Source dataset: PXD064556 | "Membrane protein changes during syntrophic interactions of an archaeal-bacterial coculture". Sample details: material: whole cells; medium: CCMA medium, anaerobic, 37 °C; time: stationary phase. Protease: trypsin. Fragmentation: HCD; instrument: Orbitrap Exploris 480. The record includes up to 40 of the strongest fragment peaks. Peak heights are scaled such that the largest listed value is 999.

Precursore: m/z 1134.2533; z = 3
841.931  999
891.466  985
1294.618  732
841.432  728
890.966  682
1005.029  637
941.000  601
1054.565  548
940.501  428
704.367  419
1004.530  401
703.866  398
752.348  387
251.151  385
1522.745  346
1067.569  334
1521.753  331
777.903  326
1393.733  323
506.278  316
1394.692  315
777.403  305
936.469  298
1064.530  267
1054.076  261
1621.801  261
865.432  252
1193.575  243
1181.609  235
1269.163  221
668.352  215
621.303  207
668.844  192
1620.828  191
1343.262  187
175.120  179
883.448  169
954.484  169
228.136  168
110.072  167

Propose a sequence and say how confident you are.
HLAERFEALGGPGAFQVVQVTEQAIMDSMIR
How sure: near certain, 99%

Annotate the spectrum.
841.931: b16^2 isotope
891.466: b17^2 isotope
1294.618: y11
841.432: b16^2
890.966: b17^2
1005.029: b19^2 isotope
941.000: b18^2 isotope
940.501: b18^2
704.367: b14^2 isotope
1004.530: b19^2
703.866: b14^2
752.348: y6
251.151: b2
1522.745: y13 isotope
1067.569: b9
1521.753: y13
777.903: b15^2 isotope
506.278: y4
777.403: b15^2
936.469: y8
1064.530: y9
865.432: y7
1193.575: y10
1181.609: b11
668.352: b13^2
621.303: y5
1620.828: y14
175.120: y1
883.448: b7
954.484: b8
228.136: int. QV
110.072: immonium H

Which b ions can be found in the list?
b2, b7, b8, b9, b11, b13, b14, b15, b16, b17, b18 and b19.

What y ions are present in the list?
y1, y4, y5, y6, y7, y8, y9, y10, y11, y13 and y14.

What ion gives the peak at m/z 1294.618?
The ion y11 gives the peak at m/z 1294.618; it corresponds to the last 11 residues (TEQAIMDSMIR), charge 1+.